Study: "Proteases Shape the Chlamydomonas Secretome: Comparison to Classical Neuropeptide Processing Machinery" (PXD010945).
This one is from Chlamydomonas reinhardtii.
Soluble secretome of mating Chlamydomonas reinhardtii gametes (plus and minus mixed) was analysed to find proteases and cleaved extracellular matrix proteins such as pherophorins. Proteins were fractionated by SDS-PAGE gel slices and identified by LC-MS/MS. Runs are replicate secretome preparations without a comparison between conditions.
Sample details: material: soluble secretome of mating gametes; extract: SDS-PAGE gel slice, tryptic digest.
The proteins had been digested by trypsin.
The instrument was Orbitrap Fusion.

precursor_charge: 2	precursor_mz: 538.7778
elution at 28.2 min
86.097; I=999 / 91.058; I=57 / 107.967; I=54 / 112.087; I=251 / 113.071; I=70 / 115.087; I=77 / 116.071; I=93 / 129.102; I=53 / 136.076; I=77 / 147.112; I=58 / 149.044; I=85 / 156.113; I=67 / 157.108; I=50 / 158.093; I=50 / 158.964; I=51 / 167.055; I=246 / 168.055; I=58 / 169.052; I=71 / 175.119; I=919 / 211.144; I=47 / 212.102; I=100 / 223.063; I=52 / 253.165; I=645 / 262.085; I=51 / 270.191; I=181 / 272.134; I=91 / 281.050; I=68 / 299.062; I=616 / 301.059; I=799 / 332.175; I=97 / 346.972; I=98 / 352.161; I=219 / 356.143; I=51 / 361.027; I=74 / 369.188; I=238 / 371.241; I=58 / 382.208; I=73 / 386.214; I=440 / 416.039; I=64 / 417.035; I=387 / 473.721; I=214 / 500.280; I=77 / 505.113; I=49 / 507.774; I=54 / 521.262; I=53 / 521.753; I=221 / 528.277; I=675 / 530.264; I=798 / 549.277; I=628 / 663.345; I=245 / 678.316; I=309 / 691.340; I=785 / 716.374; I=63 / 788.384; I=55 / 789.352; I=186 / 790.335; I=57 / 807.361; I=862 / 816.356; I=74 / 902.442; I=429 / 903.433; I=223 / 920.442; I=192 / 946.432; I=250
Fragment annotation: immonium L/I (86.097), y1 (175.119), y6 (807.361), parent-NH3^2 (530.264), b5 (691.340), b4 (528.277), b2-NH3 (253.165), y4 (549.277), y3 (386.214), b7 (902.442), y5 (678.316), immonium R-NH3 (112.087), y7-NH3 (946.432), a5 (663.345), y3-NH3 (369.188), y7-NH3^2 (473.721), y6-H2O (789.352), b2 (270.191), int. PN (212.102), y2-NH3 (272.134), immonium Y (136.076), a4 (500.280), b3-NH3 (382.208), a3 (371.241), y6-NH3 (790.335), y1-H2O (157.108), y1-NH3 (158.093)
Plausible peptides:
1. LREEYPNR - 0.99
Chemical formula: C46H73N15O15; Cleavages seen: 5 of 7; Order taken from the database: L1-R2, P6-N7